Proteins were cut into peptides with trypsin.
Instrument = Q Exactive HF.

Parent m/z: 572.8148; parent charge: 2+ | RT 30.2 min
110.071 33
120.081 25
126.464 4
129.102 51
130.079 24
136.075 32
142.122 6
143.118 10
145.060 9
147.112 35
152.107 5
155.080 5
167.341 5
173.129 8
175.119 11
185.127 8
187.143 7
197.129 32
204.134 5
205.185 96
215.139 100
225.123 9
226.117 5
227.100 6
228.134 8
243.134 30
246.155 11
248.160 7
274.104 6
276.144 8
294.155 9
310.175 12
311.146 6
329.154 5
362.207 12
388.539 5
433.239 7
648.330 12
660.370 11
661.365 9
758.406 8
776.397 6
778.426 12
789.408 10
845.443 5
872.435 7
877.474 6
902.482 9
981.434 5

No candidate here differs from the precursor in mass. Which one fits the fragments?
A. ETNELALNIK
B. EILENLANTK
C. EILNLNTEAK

(B)

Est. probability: 99%
Fragment matches:
  129.102 y1-H2O
  147.112 y1
  215.139 a2
  225.123 b2-H2O
  243.134 b2
  248.160 y2
  362.207 y3
  433.239 y4
  660.370 y6
  789.408 y7